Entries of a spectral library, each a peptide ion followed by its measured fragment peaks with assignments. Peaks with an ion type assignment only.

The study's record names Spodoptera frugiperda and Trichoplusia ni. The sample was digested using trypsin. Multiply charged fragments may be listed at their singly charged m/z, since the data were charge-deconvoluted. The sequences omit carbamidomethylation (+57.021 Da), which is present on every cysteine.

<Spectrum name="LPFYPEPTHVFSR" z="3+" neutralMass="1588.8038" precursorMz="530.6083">
<mz>110.072 120.081 136.076 158.092 175.119 183.149 211.144 323.178 409.223 508.289 645.347 746.392 843.447 954.483 972.486 1069.542 1232.607</mz>
<intensity>0.29 0.68 0.43 0.08 0.37 0.18 0.13 0.14 0.11 0.15 0.12 0.09 1.00 0.12 0.08 0.47 0.13</intensity>
<annotation>"Imm-H" "Imm-F" "Imm-Y" "y1-NH3" "y1" "a2" "b2" "y5++" "y3" "y4" "y5" "y6" "y7" "y8-H2O" "y8" "y9" "y10"</annotation>
</Spectrum>
Conf.: confident

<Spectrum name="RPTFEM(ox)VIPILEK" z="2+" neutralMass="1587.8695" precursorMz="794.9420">
<mz>120.081 129.102 130.086 147.113 258.145 276.156 324.228 355.208 389.239 453.272 489.237 599.377 631.321 778.353 813.429 849.429 877.423 926.509 962.513 990.507 1136.651 1200.648 1249.737 1378.781 1588.876</mz>
<intensity>1.00 0.55 0.47 0.77 0.51 0.39 0.20 0.15 0.47 0.14 0.14 0.46 0.10 0.44 0.20 0.19 0.78 0.63 0.44 0.95 0.29 0.20 0.10 0.18 0.30</intensity>
<annotation>"Imm-F" "y1-H2O" "y1-NH3" "y1" "y2-H2O" "y2" "internal IPI" "b3" "y3" "internal PILE" "internal EM(ox)VI" "y5" "b5" "b6" "b7-CH4SO" "a7" "b7" "b8-CH4SO" "a8" "b8" "b10-CH4SO" "b10" "b11-CH4SO" "b12-CH4SO" "parent"</annotation>
</Spectrum>
Conf.: confident

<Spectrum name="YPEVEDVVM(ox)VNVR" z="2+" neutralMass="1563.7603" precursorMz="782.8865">
<mz>136.076 175.119 199.108 201.124 211.108 227.103 229.119 233.128 245.077 261.124 274.187 326.171 344.145 361.154 362.171 371.203 372.155 388.230 390.166 443.213 461.241 487.299 489.235 570.242 570.336 618.279 634.334 669.409 733.298 733.405 768.475 832.477 883.500 947.497 1012.542 1058.532 1076.540 1111.610 1175.609 1240.652 1286.642 1304.652 1337.704 1401.706</mz>
<intensity>0.56 0.20 0.36 0.19 0.04 1.00 0.08 0.43 0.04 0.49 0.06 0.40 0.08 0.20 0.06 0.06 0.07 0.12 0.53 0.05 0.16 0.15 0.12 0.20 0.22 0.04 0.17 0.36 0.04 0.28 0.35 0.17 0.46 0.27 0.79 0.05 0.44 0.52 0.31 0.42 0.06 0.19 0.08 0.12</intensity>
<annotation>"Imm-Y" "y1" "internal PE-CO" "internal EV-CO" "internal EV-H2O" "internal PE" "internal EV" "a2" "internal ED" "b2" "y2" "internal PEV" "internal VED" "internal M(ox)VN" "a3" "y3-NH3" "b3-H2O" "y3" "b3" "internal VEDV" "a4" "y4" "b4" "internal PEVED" "y5-CH4SO" "b5" "y5" "y6-CH4SO" "b6" "y6" "y7-CH4SO" "y7" "y8-CH4SO" "y8" "y9-CH4SO" "y9-H2O" "y9" "y10-CH4SO" "y10" "y11-CH4SO" "y11-H2O" "y11" "y12-CH4SO" "y12"</annotation>
</Spectrum>
Conf.: confident